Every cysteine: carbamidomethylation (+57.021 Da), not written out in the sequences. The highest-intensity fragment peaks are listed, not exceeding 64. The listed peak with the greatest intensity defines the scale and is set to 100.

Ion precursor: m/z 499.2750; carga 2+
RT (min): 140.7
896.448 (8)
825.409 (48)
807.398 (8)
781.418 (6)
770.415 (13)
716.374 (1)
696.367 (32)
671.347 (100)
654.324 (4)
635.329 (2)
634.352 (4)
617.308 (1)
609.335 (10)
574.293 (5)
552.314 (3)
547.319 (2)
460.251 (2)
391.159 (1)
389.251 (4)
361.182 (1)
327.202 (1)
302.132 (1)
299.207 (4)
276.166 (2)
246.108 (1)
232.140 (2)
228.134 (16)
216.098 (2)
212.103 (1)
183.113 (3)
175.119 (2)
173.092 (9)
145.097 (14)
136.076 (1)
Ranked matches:
  AGVVPNVEGR: very strong, 99%
Modified residues: none | Elemental formula: C42H72N14O14 | Error: +0.2 ppm | Share of listed intensity explained: 48% | Cleavages seen: 7 of 9 | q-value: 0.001 | Order taken from the database: A1-V3
Assignments:
896.448 (8) ?
825.409 (48) ?
807.398 (8) ?
781.418 (6) ?
770.415 (13) y7
716.374 (1) ?
696.367 (32) ?
671.347 (100) y6
654.324 (4) y6-NH3
635.329 (2) ?
634.352 (4) ?
617.308 (1) ?
609.335 (10) ?
574.293 (5) y5
552.314 (3) ?
547.319 (2) ?
460.251 (2) y4
391.159 (1) ?
389.251 (4) ?
361.182 (1) y3
327.202 (1) b4
302.132 (1) ?
299.207 (4) a4
276.166 (2) ?
246.108 (1) ?
232.140 (2) y2
228.134 (16) b3
216.098 (2) ?
212.103 (1) int PN
183.113 (3) ?
175.119 (2) y1
173.092 (9) ?
145.097 (14) ?
136.076 (1) ?

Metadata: Biological source: Schaalia odontolytica. Recorded for this sample: material: cell wall; medium: brain heart infusion (BHI) broth; time: 24 h growth; extract: mutanolysin-released cell wall proteins. Digestion was done with trypsin. The instrument was Orbitrap Fusion.